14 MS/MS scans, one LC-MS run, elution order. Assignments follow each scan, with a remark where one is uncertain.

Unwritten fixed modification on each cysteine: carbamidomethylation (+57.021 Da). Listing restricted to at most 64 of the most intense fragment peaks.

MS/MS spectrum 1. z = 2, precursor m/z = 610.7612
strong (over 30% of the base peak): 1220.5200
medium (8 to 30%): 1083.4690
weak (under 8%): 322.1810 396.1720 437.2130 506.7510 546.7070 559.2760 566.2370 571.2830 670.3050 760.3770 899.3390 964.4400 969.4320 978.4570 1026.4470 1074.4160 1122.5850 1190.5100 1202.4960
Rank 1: HGGSGSSVDDFR (probable, 90%)
Elemental formula: C49H73N17O20; Error: -11.4 ppm; Backbone bonds with an ion: 5 of 11; Protein match: Fructose-bisphosphate aldolase (PDIGIT_LOCUS13135, A0A9W4UQG6); Measured neutral mass: 1219.508 Da
Peak identities:
| m/z | ion |
|---|---|
| 322.1810 | y2 |
| 437.2130 | y3 |
| 899.3390 | b10 |
| 969.4320 | y9 |
| 1026.4470 | y10 |
| 1083.4690 | y11 |
| 1220.5200 | precursor |

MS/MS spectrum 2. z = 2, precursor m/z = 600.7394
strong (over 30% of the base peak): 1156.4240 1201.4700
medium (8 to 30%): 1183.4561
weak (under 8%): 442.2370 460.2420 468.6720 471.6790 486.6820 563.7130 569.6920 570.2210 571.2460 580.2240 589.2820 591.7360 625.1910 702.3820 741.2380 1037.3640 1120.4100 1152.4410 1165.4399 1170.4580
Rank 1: TQESLEEGVR with an iron(III) ion in place of three protons (+52.911 Da) (unlocalised) (uncertain, 40%)
Measured neutral mass: 1199.464 Da
Peak identities:
| m/z | ion |
|---|---|
| 442.2370 | y4-18 |
| 591.7360 | precursor-18^2+ |
| 702.3820 | y6 |
| 741.2380 | b6 |

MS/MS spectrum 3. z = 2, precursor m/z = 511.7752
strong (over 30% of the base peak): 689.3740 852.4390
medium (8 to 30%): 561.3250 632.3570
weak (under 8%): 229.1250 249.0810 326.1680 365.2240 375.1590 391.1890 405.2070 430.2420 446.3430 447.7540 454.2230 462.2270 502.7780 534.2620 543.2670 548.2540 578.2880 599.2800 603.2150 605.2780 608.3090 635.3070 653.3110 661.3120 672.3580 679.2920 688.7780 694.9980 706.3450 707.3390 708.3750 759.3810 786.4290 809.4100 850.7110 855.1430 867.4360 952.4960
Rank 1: AVYGAIETAK (probable, 85%)
Elemental formula: C46H75N11O15; Error: -8.4 ppm; Backbone bonds with an ion: 4 of 9; Protein match: Tryptophan synthase (PDIGIT_LOCUS1452, A0A9W4U3N2); Measured neutral mass: 1021.536 Da
Peak identities:
| m/z | ion |
|---|---|
| 391.1890 | b4 |
| 405.2070 | int(YGAI) |
| 462.2270 | b5 |
| 502.7780 | precursor-18^2+ |
| 561.3250 | y5 |
| 632.3570 | y6 |
| 672.3580 | y7-17 |
| 689.3740 | y7 |
| 852.4390 | y8 |

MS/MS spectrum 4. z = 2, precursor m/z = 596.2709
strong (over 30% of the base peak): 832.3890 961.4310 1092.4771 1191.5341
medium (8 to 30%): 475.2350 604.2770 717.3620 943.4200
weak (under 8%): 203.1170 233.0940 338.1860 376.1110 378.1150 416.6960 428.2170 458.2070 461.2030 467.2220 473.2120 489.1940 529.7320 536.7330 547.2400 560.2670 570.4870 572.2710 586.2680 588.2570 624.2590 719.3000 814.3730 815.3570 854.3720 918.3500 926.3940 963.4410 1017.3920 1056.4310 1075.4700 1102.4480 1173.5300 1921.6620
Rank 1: VMEDIEHYR (secure, 99%)
Elemental formula: C51H78N14O17S; Error: -9.9 ppm; Backbone bonds with an ion: 7 of 8; Protein match: Septin-type G domain-containing protein (PDIGIT_LOCUS3122, A0A9W4U9E9); Measured neutral mass: 1190.527 Da
Peak identities:
| m/z | ion |
|---|---|
| 203.1170 | a2 |
| 338.1860 | y2 |
| 416.6960 | y6^2+ |
| 458.2070 | y3-17 |
| 475.2350 | y3 |
| 560.2670 | a5 |
| 586.2680 | y4-18 |
| 588.2570 | b5 |
| 604.2770 | y4 |
| 717.3620 | y5 |
| 814.3730 | y6-18 |
| 815.3570 | y6-17 |
| 832.3890 | y6 |
| 854.3720 | b7 |
| 943.4200 | y7-18 |
| 961.4310 | y7 |
| 1075.4700 | y8-17 |
| 1092.4771 | y8 |
| 1191.5341 | precursor |

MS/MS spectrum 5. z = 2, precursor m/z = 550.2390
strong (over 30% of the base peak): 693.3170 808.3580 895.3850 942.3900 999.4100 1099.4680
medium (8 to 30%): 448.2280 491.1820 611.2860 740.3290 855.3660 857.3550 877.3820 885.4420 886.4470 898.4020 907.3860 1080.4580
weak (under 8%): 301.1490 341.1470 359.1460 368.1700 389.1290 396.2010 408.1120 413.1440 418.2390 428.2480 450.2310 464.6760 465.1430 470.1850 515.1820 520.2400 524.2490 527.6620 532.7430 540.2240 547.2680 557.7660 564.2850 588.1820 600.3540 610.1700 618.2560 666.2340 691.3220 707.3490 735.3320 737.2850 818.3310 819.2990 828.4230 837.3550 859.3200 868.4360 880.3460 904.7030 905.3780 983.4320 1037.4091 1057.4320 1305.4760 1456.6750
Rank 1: VGSDEYWSR at M+1 (secure, 99%)
Elemental formula: C48H67N13O17; Backbone bonds with an ion: 7 of 8; Protein match: 60S ribosomal protein L6 (PDIGIT_LOCUS3750, A0A9W4U9M5); Measured neutral mass: 1098.463 Da (M+1 peak)
Peak identities:
| m/z | ion |
|---|---|
| 341.1470 | b4-18 |
| 389.1290 | int(GSDE) |
| 448.2280 | y3 |
| 470.1850 | b5-18 |
| 611.2860 | y4 |
| 740.3290 | y5 |
| 837.3550 | b7 |
| 855.3660 | y6 |
| 942.3900 | y7 |
| 999.4100 | y8 |

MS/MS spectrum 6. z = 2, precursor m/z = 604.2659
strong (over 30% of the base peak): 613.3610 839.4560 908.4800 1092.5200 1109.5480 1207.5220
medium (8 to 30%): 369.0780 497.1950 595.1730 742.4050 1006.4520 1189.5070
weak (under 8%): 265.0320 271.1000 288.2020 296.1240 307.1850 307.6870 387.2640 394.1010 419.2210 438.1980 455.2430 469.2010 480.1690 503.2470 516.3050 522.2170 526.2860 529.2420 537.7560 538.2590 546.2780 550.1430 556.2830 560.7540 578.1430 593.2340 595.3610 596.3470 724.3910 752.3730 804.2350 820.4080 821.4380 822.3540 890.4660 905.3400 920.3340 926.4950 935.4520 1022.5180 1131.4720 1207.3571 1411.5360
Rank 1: SNS[Phospho]PEPEVIR (secure, 99%)
Elemental formula: C47H79N14O21P; Error: -9.0 ppm; Backbone bonds with an ion: 8 of 9; Protein match: Clathrin light chain (PDIGIT_LOCUS14218, A0A9W4XUE6); Measured neutral mass: 1206.517 Da
Peak identities:
| m/z | ion |
|---|---|
| 271.1000 | b3-98 |
| 288.2020 | y2 |
| 307.1850 | y5^2+ |
| 369.0780 | b3 |
| 387.2640 | y3 |
| 394.1010 | int(S[Phospho]PE) |
| 497.1950 | b5-98 |
| 516.3050 | y4 |
| 560.7540 | y9^2+ |
| 578.1430 | b5-17 |
| 595.1730 | b5 |
| 613.3610 | y5 |
| 724.3910 | y6-18 |
| 742.4050 | y6 |
| 804.2350 | b7-17 |
| 821.4380 | y7-18 |
| 822.3540 | b8-98 |
| 839.4560 | y7 |
| 908.4800 | y8-98 |
| 920.3340 | b8 |
| 1006.4520 | y8 |
| 1022.5180 | y9-98 |
| 1207.5220 | precursor |

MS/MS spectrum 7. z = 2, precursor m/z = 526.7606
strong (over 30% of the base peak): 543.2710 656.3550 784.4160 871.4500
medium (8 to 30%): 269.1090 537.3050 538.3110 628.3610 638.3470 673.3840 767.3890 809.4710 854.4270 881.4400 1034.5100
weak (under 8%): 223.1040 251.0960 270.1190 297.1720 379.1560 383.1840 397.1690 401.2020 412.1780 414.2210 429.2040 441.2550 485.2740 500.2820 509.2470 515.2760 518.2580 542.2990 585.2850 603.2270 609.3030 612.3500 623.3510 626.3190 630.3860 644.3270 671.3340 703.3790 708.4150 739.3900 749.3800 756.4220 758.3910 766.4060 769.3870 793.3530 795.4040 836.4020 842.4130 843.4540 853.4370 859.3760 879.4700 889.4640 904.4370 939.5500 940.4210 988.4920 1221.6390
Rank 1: KGDELLQSY (secure, 99%)
Elemental formula: C46H73N11O17; Error: -11.3 ppm; Backbone bonds with an ion: 5 of 8; Protein match: 26S proteasome regulatory subunit RPN1 (PDIGIT_LOCUS15498, A0A9W4USK7); Measured neutral mass: 1051.507 Da
Peak identities:
| m/z | ion |
|---|---|
| 251.0960 | y2-18 |
| 269.1090 | y2 |
| 379.1560 | y3-18 |
| 397.1690 | y3 |
| 412.1780 | b4-18 |
| 515.2760 | a5 |
| 518.2580 | precursor-17^2+ |
| 543.2710 | b5 |
| 623.3510 | y5 |
| 628.3610 | a6 |
| 638.3470 | b6-18 |
| 656.3550 | b6 |
| 756.4220 | a7 |
| 766.4060 | b7-18 |
| 767.3890 | b7-17 |
| 784.4160 | b7 |
| 843.4540 | a8 |
| 853.4370 | b8-18 |
| 854.4270 | b8-17 |
| 871.4500 | b8 |

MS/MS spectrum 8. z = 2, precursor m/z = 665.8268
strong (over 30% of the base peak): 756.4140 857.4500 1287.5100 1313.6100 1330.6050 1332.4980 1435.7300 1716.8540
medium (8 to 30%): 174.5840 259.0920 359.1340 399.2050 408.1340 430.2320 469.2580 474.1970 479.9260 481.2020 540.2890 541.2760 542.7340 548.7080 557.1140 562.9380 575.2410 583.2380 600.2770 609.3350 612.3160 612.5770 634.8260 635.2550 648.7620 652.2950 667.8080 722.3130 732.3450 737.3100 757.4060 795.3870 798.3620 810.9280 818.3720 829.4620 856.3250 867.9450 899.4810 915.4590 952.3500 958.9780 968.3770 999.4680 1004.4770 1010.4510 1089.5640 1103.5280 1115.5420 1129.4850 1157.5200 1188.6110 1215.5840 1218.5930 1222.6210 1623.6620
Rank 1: RGGQPLFTPCTP (probable, 85%)
Elemental formula: C58H91N17O17S; Error: -8.2 ppm; Backbone bonds with an ion: 5 of 11; Protein match: C-1-tetrahydrofolate synthase, cytoplasmic (PDIGIT_LOCUS15398, A0A9W4UXH0); Measured neutral mass: 1329.639 Da
Peak identities:
| m/z | ion |
|---|---|
| 359.1340 | y3-18 |
| 399.2050 | b4 |
| 474.1970 | y4 |
| 575.2410 | y5 |
| 609.3350 | b6 |
| 722.3130 | y6 |
| 756.4140 | b7 |
| 829.4620 | a8 |
| 857.4500 | b8 |
| 1157.5200 | y11-17 |
| 1215.5840 | b11 |

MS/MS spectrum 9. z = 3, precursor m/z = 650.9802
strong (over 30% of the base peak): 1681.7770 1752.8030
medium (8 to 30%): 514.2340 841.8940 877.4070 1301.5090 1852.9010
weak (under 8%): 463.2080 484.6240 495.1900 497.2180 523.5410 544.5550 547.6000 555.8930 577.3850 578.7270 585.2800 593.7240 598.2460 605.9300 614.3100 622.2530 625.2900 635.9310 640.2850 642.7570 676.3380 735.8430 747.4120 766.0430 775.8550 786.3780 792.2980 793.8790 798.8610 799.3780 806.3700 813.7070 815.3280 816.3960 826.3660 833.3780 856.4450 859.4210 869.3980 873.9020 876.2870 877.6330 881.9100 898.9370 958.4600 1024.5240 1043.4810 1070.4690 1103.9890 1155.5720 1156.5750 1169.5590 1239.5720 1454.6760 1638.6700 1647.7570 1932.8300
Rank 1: VVAPNGEELDADKVPNFH (outside chance, 30%)
Measured neutral mass: 1949.919 Da
Peak identities:
| m/z | ion |
|---|---|
| 497.2180 | y4-17 |
| 514.2340 | y4 |
| 735.8430 | y13^2+ |
| 816.3960 | b16-17^2+ |
| 1155.5720 | y10 |
| 1156.5750 | y10 M+1 |
| 1681.7770 | y15 |
| 1752.8030 | y16 |

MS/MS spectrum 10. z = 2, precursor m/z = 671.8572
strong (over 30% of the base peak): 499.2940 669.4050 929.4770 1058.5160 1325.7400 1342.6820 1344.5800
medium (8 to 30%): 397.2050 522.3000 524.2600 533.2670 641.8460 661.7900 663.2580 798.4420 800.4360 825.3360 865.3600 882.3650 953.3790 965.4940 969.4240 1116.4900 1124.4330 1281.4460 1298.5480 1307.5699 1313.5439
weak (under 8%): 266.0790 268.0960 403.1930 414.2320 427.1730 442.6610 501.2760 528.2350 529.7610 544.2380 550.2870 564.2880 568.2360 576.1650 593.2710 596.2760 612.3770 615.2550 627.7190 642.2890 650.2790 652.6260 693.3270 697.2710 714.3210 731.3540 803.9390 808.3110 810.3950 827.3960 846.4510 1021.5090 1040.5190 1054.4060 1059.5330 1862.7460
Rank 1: [Carbamyl]-KLEMEGLPNLR (favoured, 75%)
Measured neutral mass: 1341.700 Da
Peak identities:
| m/z | ion |
|---|---|
| 397.2050 | b3-17 |
| 414.2320 | b3 |
| 499.2940 | y4 |
| 528.2350 | b4-17 |
| 529.7610 | y9^2+ |
| 612.3770 | y5 |
| 669.4050 | y6 |
| 798.4420 | y7 |
| 827.3960 | b7-17 |
| 929.4770 | y8 |
| 1040.5190 | y9-18 |
| 1058.5160 | y9 |

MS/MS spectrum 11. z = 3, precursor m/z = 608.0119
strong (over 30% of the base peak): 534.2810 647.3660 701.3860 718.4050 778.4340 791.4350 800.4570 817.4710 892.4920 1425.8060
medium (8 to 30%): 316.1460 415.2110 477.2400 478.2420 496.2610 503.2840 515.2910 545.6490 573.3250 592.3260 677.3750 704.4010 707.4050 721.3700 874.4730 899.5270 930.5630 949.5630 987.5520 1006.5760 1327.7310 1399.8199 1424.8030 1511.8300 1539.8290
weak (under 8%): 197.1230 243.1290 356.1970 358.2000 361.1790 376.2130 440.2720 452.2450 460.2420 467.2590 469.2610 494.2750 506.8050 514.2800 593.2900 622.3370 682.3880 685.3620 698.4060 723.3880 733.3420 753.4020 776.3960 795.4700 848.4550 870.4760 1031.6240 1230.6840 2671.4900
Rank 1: AVINPPQATIVAIGTTQK (secure, 99%)
Elemental formula: C81H140N22O25; Error: -12.1 ppm; Backbone bonds with an ion: 10 of 17; Protein match: Acetyltransferase component of pyruvate dehydrogenase complex (PDIGIT_LOCUS283, A0A9W4U2Q0); Measured neutral mass: 1821.014 Da
Peak identities:
| m/z | ion |
|---|---|
| 358.2000 | y3-18 |
| 376.2130 | y3 |
| 460.2420 | y4-17 |
| 534.2810 | y5 |
| 647.3660 | y6 |
| 701.3860 | y7-17 |
| 704.4010 | y14-17^2+ |
| 718.4050 | y7 |
| 791.4350 | b8 |
| 800.4570 | y8-17 |
| 817.4710 | y8 |
| 874.4730 | b9-18 |
| 892.4920 | b9 |
| 930.5630 | y9 |
| 987.5520 | b10-18 |
| 1031.6240 | y10 |
| 1230.6840 | y12 |
| 1327.7310 | y13 |
| 1424.8030 | y14 |
| 1425.8060 | y14 M+1 |

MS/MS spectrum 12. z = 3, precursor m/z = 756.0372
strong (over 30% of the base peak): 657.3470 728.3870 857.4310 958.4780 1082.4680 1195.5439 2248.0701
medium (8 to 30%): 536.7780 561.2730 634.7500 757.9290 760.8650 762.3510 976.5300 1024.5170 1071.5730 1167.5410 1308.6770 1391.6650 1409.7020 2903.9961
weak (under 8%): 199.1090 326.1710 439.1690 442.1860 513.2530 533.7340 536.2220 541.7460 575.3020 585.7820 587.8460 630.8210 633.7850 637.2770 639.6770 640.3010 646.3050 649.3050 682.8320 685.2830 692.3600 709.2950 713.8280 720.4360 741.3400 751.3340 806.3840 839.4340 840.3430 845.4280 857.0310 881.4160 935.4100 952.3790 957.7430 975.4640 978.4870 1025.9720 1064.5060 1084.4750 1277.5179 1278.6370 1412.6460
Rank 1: MSNPCHIELILTEAPENVAK (probable, 90%)
Elemental formula: C97H160N26O32S2; Error: -10.4 ppm; Backbone bonds with an ion: 9 of 19; Protein match: Large ribosomal subunit protein uL22 (PDIGIT_LOCUS9405, A0A9W4UIG9); Measured neutral mass: 2265.090 Da
Peak identities:
| m/z | ion |
|---|---|
| 541.7460 | b9^2+ |
| 646.3050 | b11-17^2+ |
| 657.3470 | y6 |
| 728.3870 | y7 |
| 760.8650 | b13-18^2+ |
| 839.4340 | y8-18 |
| 840.3430 | b7 |
| 857.4310 | y8 |
| 952.3790 | b8-17 |
| 958.4780 | y9 |
| 975.4640 | b17^2+ |
| 1024.5170 | y18^2+ |
| 1071.5730 | y10 |
| 1082.4680 | b9 |
| 1195.5439 | b10 |
| 1391.6650 | b12-18 |
| 1409.7020 | b12 |

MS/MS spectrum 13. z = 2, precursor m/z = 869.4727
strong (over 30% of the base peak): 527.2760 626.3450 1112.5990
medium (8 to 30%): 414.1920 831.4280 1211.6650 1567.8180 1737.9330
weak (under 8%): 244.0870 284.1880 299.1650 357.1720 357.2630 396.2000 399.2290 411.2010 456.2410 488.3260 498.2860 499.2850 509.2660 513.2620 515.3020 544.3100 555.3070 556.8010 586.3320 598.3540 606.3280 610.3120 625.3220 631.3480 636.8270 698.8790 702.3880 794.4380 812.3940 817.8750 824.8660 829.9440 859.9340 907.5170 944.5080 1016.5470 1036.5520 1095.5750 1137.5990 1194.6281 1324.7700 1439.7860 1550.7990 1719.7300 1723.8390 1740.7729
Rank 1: AVQDIVPALEASQQLR (secure, 99%)
Elemental formula: C75H128N22O25; Error: -6.5 ppm; Backbone bonds with an ion: 10 of 15; Protein match: Heat shock protein 60 (PDIGIT_LOCUS6736, A0A9W4UG47); Measured neutral mass: 1736.931 Da
Peak identities:
| m/z | ion |
|---|---|
| 299.1650 | b3 |
| 357.1720 | int(QDI) |
| 399.2290 | y3-17 |
| 414.1920 | b4 |
| 456.2410 | int(VQDI) |
| 499.2850 | a5 |
| 509.2660 | b5-18 |
| 527.2760 | b5 |
| 544.3100 | y4 |
| 556.8010 | y10^2+ |
| 598.3540 | a6 |
| 606.3280 | y11^2+ |
| 626.3450 | b6 |
| 631.3480 | y5 |
| 702.3880 | y6 |
| 794.4380 | b8 |
| 831.4280 | y7 |
| 907.5170 | b9 |
| 944.5080 | y8 |
| 1036.5520 | b10 |
| 1095.5750 | y10-17 |
| 1112.5990 | y10 |
| 1194.6281 | b12 |
| 1211.6650 | y11 |
| 1324.7700 | y12 |
| 1439.7860 | y13 |
| 1550.7990 | y14-17 |
| 1567.8180 | y14 |
| 1737.9330 | precursor |

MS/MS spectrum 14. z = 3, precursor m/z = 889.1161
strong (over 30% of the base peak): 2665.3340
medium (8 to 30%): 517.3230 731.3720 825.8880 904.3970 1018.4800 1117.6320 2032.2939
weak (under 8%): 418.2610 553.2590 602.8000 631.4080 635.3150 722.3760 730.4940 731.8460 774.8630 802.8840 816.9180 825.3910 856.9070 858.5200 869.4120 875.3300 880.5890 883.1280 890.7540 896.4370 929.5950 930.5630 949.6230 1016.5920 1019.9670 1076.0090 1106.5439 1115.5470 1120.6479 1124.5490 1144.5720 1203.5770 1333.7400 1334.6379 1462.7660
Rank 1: APIHTDPPEFVEQSTSAEVLVTGIK (probable, 90%)
Elemental formula: C119H189N29O40; Error: -14.3 ppm; Backbone bonds with an ion: 10 of 24; Protein match: ATP synthase subunit beta (PDIGIT_LOCUS4140, A0A9W4U8R2); Measured neutral mass: 2664.326 Da
Peak identities:
| m/z | ion |
|---|---|
| 418.2610 | y4 |
| 517.3230 | y5 |
| 553.2590 | b10^2+ |
| 602.8000 | b11^2+ |
| 635.3150 | b6 |
| 722.3760 | y14-18^2+ |
| 731.3720 | y14^2+ |
| 774.8630 | b14^2+ |
| 825.3910 | b15^2+ |
| 858.5200 | y8 |
| 883.1280 | precursor-18^3+ |
| 1016.5920 | y10 |
| 1018.4800 | b19^2+ |
| 1115.5470 | b21-18^2+ |
| 1117.6320 | y11 |
| 1124.5490 | b21^2+ |
| 1203.5770 | b23^2+ |
| 2665.3340 | precursor |

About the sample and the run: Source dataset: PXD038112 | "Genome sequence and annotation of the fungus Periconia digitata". Sampled organism(s): Periconia digitata. The sample: strain: Y3 (CNCM I-4278); material: mycelium. Cleavage enzyme: trypsin. Note that the instrument was timsTOF Pro.